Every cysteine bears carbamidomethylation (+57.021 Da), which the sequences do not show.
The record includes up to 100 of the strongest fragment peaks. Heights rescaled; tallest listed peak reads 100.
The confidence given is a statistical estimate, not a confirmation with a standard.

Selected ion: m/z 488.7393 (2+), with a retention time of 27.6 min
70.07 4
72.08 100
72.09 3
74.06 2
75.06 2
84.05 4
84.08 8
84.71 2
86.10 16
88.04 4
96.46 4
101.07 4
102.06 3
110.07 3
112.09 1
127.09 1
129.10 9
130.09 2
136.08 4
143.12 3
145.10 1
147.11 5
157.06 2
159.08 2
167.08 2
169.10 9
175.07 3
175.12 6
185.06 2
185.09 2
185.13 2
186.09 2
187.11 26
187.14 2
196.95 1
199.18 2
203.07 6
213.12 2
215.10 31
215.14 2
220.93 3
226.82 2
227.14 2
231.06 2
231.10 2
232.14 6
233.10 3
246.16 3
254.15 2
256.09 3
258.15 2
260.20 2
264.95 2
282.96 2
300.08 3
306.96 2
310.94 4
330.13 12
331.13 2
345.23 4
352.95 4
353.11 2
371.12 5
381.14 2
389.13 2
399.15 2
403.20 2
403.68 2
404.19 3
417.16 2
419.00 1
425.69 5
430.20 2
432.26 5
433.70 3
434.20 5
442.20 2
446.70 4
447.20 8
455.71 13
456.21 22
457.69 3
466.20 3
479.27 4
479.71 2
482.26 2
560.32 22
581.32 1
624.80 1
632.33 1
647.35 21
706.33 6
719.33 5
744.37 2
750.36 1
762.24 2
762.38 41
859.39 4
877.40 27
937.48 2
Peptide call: VDDSAGSIGR - 0.99
Calculated mass: 975.4621 Da
Mass error: +2.0 ppm
Intensity explained: 59%
Backbone bonds with an ion: 8 of 9
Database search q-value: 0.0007
Protein: Glycine--tRNA ligase (WBGene00104913, A0A2A6BB75)
Residues: 1700-1709
Measured neutral mass: 975.464 Da
Labelled peaks:
- 72.08: immonium V
- 86.10: immonium L/I
- 88.04: immonium D
- 112.09: immonium R-NH3
- 159.08: internal SA
- 175.07: internal DS-CO
- 175.12: y(1)
- 185.06: internal DS-H2O
- 187.11: a(2)
- 203.07: internal DS
- 215.10: b(2)
- 231.06: internal DD
- 232.14: y(2)
- 258.15: internal GSI
- 330.13: b(3)
- 345.23: y(3)
- 389.13: internal DDSA
- 399.15: b(4)-H2O
- 417.16: b(4)
- 430.20: y(9)-H2O^2
- 432.26: y(4)
- 560.32: y(6)
- 647.35: y(7)
- 744.37: y(8)-H2O
- 762.38: y(8)
- 859.39: y(9)-H2O
- 877.40: y(9)

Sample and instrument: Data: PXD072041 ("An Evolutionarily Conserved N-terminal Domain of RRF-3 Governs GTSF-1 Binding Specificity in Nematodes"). Species in the dataset: Caenorhabditis briggsae and Pristionchus pacificus. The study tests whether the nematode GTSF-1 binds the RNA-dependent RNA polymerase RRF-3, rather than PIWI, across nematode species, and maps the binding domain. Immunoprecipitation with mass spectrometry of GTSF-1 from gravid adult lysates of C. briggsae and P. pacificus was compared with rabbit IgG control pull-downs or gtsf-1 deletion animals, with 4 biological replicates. Gravid adult lysate immunoprecipitation; short SDS-PAGE run, in-gel trypsin digestion, StageTip desalting; nano-LC C18 94 min gradient on Q Exactive Plus, top 10 data-dependent acquisition, label-free quantification with MaxQuant. Experimental condition: material: whole animals (gravid adults); genotype: wild type; treatment: IgG control (rabbit IgG); time: adult; extract: immunoprecipitation. The digestion used trypsin. Measured on Q Exactive Plus (HCD).